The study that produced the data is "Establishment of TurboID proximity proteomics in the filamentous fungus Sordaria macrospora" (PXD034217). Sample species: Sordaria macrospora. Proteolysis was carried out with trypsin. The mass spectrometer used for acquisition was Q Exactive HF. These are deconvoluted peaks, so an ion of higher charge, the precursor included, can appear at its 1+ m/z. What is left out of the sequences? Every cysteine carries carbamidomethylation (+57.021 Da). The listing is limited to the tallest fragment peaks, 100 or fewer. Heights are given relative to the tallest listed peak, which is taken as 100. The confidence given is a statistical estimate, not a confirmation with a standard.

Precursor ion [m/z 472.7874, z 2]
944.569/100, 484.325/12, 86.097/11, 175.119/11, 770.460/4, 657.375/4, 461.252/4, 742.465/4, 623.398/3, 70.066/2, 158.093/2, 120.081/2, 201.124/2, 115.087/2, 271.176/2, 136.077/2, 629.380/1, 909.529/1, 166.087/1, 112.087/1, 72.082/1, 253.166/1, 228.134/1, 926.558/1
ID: (+27.99)-YLRPVLR
Confidence: 85%
Formula: C44H73N13O10; Calculated monoisotopic mass: 943.5603 Da; Matched intensity: 93%; Protein match: Biotin carboxylase (SMACR_09567, A0A8S8ZG96); Taxon: Sordaria macrospora; Residues the ladder does not order: Y1-R3, P4-V5
Fragment assignments: Imm-P 70.066; Imm-V 72.082; Imm-L/I 86.097; Imm-R-NH3 112.087; Imm-Y 136.077; y1-NH3 158.093; y1 175.119; y2-NH3 271.176; b3 461.252; y4 484.325; y5-NH3 623.398; a5 629.380; b5 657.375; a6 742.465; b6 770.460; parent 944.569